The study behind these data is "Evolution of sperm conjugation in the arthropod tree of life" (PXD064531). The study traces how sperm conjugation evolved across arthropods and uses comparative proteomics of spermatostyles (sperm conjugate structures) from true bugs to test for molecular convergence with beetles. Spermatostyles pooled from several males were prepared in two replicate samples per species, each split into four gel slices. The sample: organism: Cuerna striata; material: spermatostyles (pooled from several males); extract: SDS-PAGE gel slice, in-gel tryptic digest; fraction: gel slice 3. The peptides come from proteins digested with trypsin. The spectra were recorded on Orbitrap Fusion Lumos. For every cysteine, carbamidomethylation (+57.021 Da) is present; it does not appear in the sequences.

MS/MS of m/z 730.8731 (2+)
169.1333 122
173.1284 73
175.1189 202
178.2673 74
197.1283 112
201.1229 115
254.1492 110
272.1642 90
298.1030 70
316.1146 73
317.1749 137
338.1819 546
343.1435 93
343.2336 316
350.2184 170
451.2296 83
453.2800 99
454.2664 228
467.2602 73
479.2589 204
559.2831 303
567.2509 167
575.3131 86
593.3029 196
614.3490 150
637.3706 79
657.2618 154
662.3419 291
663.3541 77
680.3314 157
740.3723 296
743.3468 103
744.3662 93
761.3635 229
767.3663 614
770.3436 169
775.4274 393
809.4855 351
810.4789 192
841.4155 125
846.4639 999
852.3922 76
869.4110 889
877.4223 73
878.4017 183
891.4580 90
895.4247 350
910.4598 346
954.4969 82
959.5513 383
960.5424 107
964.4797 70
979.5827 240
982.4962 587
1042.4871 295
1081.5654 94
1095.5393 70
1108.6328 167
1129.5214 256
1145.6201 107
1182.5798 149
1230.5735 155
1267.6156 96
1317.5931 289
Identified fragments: 175.1189 -> y1, 298.1030 -> b3-H2O, 316.1146 -> b3, 575.3131 -> y5, 662.3419 -> y6, 775.4274 -> y7, 846.4639 -> y8, 959.5513 -> y9, 1145.6201 -> y10
Best hit: EADWLALSSEIAR
ID confidence: 0.99
Close rivals: none in contention
Elemental formula: C64H101N17O22
Calculated mass: 1459.7307 Da
Matched intensity: 19%
Cleavages seen: 7 of 12
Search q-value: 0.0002
Protein match: RIB43A-like with coiled-coils protein 2 (g.22083, A0A1B6F0L8)
Residues: 68-80
Residues whose order the peaks leave open: E1-D3, S9-A12
Looks chimeric with: LSCFGPVISTSFQSINDYR/3 at m/z 731.02, with 201.1229 -> b2, 338.1819 -> y2, 567.2509 -> y4, 680.3314 -> y5, 761.3635 -> b7, 767.3663 -> y6, 895.4247 -> y7, 1042.4871 -> y8, 1129.5214 -> y9, 1230.5735 -> y10